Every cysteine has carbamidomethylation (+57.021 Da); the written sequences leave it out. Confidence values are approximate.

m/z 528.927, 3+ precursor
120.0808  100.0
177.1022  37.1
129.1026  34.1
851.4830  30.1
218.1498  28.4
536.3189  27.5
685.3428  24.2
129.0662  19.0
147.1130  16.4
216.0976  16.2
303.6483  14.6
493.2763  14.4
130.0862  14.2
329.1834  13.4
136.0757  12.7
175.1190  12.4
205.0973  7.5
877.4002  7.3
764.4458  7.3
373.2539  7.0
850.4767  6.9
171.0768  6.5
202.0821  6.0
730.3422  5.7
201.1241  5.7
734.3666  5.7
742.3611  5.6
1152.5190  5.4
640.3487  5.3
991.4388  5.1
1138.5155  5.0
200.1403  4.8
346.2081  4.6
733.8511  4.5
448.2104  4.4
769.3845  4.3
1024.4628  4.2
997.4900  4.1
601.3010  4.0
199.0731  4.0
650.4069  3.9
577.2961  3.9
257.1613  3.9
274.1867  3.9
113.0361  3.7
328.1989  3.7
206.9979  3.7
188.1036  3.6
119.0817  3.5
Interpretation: TNTDRVEEFFQAK
Estimated probability: 0.99
Modifications: none | Matched intensity: 54% | Bonds covered: 10 of 12 | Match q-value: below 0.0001 | Source protein: Global transcriptional regulator CodY (codY, P59388) | Residues: 61-73 | Species: Streptococcus mutans | Observed mass: 1583.759 Da | Stretches of unproven order: T3-D4, V6-E7
Peak annotations:
120.08,immonium F
129.10,y1-18
130.09,y1-17
147.11,y1
188.10,a2
199.07,b2-17
200.14,y2-18
201.12,y2-17
216.10,b2
218.15,y2
328.20,y3-18
329.18,y3-17
346.21,y3
493.28,y4
577.30,y9^2+
640.35,y5
685.34,y11^2+
733.85,y12-17^2+
742.36,y12^2+
769.38,y6
997.49,y8

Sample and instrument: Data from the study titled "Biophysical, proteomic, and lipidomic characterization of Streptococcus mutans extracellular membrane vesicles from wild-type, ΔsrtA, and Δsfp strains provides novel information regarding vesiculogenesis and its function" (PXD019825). Organism: Streptococcus mutans serotype C. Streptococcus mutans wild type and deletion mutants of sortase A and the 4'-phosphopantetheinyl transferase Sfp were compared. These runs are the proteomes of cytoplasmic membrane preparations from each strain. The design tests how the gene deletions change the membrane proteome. Experimental condition: material: cytoplasmic membrane; medium: Terleckyj defined medium; genotype: sfp deletion. Digestion was done with trypsin. Run on Q Exactive HF.